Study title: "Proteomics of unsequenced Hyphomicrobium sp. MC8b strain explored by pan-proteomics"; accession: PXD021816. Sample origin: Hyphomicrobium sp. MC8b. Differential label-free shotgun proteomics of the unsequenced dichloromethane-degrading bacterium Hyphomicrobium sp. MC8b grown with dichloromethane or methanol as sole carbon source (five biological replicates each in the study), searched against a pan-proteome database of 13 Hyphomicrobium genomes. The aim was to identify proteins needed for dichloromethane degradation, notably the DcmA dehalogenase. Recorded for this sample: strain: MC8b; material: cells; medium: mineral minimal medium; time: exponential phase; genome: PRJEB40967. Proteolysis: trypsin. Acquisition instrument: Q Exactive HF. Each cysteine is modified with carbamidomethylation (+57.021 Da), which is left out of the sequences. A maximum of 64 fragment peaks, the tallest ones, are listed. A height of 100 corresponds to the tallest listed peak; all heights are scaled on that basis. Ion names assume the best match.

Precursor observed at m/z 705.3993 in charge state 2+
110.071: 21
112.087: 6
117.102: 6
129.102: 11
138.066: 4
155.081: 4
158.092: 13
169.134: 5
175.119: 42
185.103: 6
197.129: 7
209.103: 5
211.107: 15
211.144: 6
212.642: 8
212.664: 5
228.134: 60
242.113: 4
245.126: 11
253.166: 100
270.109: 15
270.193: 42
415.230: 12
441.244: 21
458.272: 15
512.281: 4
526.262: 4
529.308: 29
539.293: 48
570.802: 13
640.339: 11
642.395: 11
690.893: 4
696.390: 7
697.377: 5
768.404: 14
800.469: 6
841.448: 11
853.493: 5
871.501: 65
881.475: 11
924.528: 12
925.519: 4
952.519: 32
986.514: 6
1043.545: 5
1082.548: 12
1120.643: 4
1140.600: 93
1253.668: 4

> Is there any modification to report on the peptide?
Nope.

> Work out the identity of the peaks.
m/z 175.119: y1+
m/z 458.272: y4+
m/z 529.308: y5+
m/z 642.395: y6+
m/z 800.469: y8+
m/z 871.501: y9+
m/z 986.514: y10+
m/z 1043.545: y11+
m/z 1140.600: y12+
m/z 570.802: y12++
m/z 270.193: b2+
m/z 539.293: b5+
m/z 768.404: b8+
m/z 881.475: b9+
m/z 441.244: b9++
m/z 952.519: b10+
m/z 158.092: y1-NH3+
m/z 245.126: y2-NH3+
m/z 512.281: y5-NH3+
m/z 853.493: y9-H2O+
m/z 640.339: y13-NH3++
m/z 253.166: b2-NH3+
m/z 924.528: a10+
m/z 696.390: precursor-H2O++
m/z 155.081: PG internal
m/z 169.134: PV-CO internal
m/z 197.129: PV internal
m/z 270.109: PGD internal
m/z 112.087: imm R-NH3

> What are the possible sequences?
IRPGDASALAPVSR
ID confidence: 99%

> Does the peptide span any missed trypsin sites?
No.

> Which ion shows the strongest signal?
The peak at m/z 253.166 comes from b2-NH3+, that is, the first 2 residues (IR), charge 1+ after loss of ammonia.

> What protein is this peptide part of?
MotA/TolQ/ExbB proton channel family protein (SAMN04488557_0841, A0A1I7MZH6, Hyphomicrobium facile), residues 4 to 17.

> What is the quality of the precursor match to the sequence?
m/z (calc) = 705.3966; error = +3.8 ppm.